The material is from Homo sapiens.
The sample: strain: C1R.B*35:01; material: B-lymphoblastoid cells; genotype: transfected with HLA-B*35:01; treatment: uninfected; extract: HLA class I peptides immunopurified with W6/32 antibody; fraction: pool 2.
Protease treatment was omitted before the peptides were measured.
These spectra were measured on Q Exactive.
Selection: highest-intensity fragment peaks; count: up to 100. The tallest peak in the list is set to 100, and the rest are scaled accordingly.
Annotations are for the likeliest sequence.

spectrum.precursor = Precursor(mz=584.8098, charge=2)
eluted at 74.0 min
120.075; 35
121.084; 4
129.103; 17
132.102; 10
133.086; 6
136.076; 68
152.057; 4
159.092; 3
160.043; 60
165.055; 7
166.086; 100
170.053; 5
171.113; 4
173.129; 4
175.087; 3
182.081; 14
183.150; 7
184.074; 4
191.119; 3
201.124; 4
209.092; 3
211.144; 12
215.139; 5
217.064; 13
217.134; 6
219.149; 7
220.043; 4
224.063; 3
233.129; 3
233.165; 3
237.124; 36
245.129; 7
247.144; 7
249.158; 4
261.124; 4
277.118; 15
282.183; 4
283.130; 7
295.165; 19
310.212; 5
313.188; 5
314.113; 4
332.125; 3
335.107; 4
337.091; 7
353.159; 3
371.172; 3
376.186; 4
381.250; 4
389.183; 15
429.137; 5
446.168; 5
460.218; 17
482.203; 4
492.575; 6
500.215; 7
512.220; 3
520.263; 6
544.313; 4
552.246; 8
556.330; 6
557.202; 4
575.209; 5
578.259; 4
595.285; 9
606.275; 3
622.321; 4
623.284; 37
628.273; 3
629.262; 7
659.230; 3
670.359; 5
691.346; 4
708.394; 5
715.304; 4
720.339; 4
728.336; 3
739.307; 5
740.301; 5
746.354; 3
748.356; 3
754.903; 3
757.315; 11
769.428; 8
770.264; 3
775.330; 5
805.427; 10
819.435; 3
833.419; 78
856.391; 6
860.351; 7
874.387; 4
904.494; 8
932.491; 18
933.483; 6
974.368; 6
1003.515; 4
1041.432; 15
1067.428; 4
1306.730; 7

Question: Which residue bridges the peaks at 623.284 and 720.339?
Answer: Measured gap 97.055 versus residue mass 97.053: a match to proline (P).

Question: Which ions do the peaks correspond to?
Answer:
ion	m/z
y(1) +F	166.086
y(2) +A	237.124
b(2) +YP	261.124
b(4) +YQ	552.246
b(5) +A	623.284
b(6) +P	720.339
b(7) +L	833.419
b(8) +V	932.491
a(2)	233.129
a(5)	595.285
a(7)	805.427
a(8)	904.494
int(APL)	282.183
int(PLV)	310.212
int(APLV)	381.250
int(PYQ)	389.183
int(PYQA)	460.218
int(PYQAPL)	670.359
imm(Y)	136.076

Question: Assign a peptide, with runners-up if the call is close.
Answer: YPYQAPLVAF
Probability correct: 95%
Close rivals: none close

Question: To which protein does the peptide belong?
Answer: Putative ATP-dependent RNA helicase DHX57 (DHX57, Q6P158), residues 365 to 374.